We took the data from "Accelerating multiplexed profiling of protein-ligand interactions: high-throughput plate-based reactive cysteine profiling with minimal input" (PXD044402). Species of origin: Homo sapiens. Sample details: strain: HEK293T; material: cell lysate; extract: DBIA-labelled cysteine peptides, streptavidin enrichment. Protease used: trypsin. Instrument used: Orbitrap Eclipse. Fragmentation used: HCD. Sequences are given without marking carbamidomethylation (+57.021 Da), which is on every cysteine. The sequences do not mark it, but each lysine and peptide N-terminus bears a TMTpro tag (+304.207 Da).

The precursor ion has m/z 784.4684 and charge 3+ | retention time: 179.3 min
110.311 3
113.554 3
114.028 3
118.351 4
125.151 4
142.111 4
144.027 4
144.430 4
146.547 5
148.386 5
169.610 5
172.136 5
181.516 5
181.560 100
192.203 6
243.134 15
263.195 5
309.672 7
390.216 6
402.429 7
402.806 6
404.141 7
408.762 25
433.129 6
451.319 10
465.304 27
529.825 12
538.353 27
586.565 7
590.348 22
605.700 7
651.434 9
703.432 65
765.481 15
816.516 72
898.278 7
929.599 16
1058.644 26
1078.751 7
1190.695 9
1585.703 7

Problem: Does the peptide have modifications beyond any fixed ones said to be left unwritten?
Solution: Modifications to report: none.

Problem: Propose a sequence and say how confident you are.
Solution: GIDIIIEMLANVNLSK
Estimated confidence: 99%

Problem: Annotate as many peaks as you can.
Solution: IE internal (243.134); y1 (451.319); y2 (538.353); b3 (590.348); y3 (651.434); b4 (703.432); y4 (765.481); b5 (816.516); b6 (929.599); b7 (1058.644)

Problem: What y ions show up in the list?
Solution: y1, y2, y3 and y4.

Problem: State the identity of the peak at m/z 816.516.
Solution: m/z 816.516, ion b5, the first 5 residues (GIDII), charge 1+.

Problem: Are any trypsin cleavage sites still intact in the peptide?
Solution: None.